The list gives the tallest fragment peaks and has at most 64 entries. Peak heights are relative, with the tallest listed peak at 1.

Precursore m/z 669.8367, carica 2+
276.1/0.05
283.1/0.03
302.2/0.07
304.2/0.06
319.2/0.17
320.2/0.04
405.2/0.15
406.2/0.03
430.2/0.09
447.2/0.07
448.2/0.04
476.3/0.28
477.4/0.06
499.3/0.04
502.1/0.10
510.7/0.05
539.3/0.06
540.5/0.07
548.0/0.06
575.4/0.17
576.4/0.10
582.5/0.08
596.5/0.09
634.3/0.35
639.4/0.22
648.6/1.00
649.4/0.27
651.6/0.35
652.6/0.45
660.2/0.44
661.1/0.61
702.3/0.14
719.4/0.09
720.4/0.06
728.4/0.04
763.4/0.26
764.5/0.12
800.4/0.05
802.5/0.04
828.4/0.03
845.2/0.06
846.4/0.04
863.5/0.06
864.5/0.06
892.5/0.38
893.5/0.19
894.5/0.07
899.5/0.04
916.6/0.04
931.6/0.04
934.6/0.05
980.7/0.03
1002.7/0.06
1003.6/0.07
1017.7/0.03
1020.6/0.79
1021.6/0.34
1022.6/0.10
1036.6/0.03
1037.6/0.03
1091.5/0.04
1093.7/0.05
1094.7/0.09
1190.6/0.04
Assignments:
304.2 y2
405.2 y3
476.3 y4
575.4 y5
763.4 y7
892.5 y8
1020.6 y9
596.5 y10++
319.2 b2
447.2 b3
576.4 b4
863.5 b7
934.6 b8
1003.6 y9-NH3
302.2 b2-NH3
430.2 b3-NH3
916.6 b8-H2O
1017.7 b9-H2O
661.1 parent-H2O++
406.2 y3 isotope
477.4 y4 isotope
893.5 y8 isotope
1021.6 y9 isotope
Top candidate: FK[+43.0058]QESTVATER (75%) or [+43.0058]-FKQESTVATER (15%)
The fragments leave the site open.
Neutral mass: 1337.659 Da

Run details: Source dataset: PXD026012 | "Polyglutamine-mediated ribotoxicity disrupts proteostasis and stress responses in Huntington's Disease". Species listed for the study: Homo sapiens and Mus musculus. Sample conditions: method: CID, ion trap MS/MS peak list (MaxQuant). Digestion protease: trypsin. The fragment scans are low resolution (about ±0.5 m/z).